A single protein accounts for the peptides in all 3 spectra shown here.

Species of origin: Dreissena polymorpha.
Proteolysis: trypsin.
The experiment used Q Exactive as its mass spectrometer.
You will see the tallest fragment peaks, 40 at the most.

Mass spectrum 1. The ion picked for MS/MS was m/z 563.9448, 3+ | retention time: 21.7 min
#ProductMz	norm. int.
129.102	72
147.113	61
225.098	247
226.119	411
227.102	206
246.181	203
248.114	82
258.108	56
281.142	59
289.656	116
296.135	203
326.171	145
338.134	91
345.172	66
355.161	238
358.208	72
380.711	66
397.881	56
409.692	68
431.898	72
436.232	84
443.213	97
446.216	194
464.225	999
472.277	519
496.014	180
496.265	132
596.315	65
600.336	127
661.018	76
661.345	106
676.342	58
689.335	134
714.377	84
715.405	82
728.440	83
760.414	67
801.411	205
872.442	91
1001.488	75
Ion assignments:
464.23,b5
472.28,y4
226.12,internal-PQ
225.10,b2
355.16,internal-PQE
227.10,internal-PE
801.41,y8
296.14,b3
246.18,y2
446.22,b5-H2O
326.17,internal-PEV
689.34,b7
600.34,y6
661.35,a7
872.44,y9
436.23,a5
714.38,y7
1001.49,y10
129.10,y1-H2O
409.69,b8²⁺
345.17,b7²⁺
147.11,y1
281.14,b6²⁺
258.11,internal-QE
Candidate: HSAPAPQEASNGAPEVK (confidence 99%)

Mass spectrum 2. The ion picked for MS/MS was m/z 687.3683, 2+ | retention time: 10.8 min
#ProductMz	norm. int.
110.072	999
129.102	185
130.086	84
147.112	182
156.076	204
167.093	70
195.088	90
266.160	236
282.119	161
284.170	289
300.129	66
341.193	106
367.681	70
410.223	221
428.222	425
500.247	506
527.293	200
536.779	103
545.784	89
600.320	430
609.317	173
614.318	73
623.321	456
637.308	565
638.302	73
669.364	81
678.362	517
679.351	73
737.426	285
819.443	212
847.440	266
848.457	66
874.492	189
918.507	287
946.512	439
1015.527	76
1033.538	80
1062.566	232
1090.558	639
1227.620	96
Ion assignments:
110.07,imm(H)
1090.56,b10
637.31,b5
678.36,parent-H2O²⁺
500.25,b4
946.51,b8
428.22,y4
284.17,y2
918.51,a8
737.43,y7
847.44,b7
266.16,y2-H2O
1062.57,a10
819.44,a7
527.29,y5
874.49,y8
129.10,y1-H2O
147.11,y1
282.12,internal-SGH
341.19,y3
536.78,b10-H2O²⁺
1227.62,b11
195.09,internal-GH
545.78,b10²⁺
130.09,y1-NH3
1033.54,b9
1015.53,b9-H2O
614.32,b11²⁺
167.09,internal-GH-CO
367.68,b6²⁺
Candidate: VERDHPLVSGHK (confidence 99%)

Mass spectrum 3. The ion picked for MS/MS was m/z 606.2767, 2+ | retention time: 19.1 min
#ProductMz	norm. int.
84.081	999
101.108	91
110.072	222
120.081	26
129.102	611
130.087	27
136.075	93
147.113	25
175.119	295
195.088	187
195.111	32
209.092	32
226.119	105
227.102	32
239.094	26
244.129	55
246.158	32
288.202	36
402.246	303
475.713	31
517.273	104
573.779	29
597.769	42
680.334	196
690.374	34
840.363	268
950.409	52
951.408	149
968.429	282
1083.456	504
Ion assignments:
84.08,imm(K-NH3)
1083.46,y8
402.25,y3
175.12,y1
968.43,y7
840.36,y6
680.33,y5
951.41,y7-NH3
226.12,b2-H2O
517.27,y4
136.08,imm(Y)
101.11,a1
244.13,b2
950.41,y7-H2O
597.77,parent-NH3²⁺
288.20,y2
227.10,b2-NH3
475.71,y7-H2O²⁺
Candidate: KDQC(+57.02)YDNIR (confidence 99%)

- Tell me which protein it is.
  Coronin (DPMN_178952, A0A9D4EDQ1).

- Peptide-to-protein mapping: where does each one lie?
  KDQCYDNIR (20-28), VERDHPLVSGHK (69-80), HSAPAPQEASNGAPEVK (426-442).

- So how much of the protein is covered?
  Residues covered: 38; residues in the protein: 561; coverage: 7%.